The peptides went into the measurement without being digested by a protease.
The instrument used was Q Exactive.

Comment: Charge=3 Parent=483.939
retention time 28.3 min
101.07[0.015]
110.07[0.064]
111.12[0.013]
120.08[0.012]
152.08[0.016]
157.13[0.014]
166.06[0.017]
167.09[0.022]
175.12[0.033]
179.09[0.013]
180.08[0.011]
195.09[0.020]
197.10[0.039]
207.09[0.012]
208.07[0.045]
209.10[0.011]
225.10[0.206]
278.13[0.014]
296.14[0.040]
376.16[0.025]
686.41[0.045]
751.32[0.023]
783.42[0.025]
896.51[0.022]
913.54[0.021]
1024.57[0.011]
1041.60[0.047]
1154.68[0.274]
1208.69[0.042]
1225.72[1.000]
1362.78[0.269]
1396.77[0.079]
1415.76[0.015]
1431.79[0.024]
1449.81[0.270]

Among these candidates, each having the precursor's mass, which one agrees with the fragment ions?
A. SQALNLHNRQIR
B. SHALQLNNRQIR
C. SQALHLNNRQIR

B

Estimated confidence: confident
What each peak is: immonium Q = 101.07, immonium H = 110.07, y1 = 175.12, a2 = 197.10, b2-H2O = 207.09, int. HA = 209.10, b2 = 225.10, b3-H2O = 278.13, b3 = 296.14, y5 = 686.41, y6-NH3 = 783.42, y7-NH3 = 896.51, y7 = 913.54, y8-NH3 = 1024.57, y8 = 1041.60, y9 = 1154.68, y10-NH3 = 1208.69, y10 = 1225.72, y11 = 1362.78, precursor = 1449.81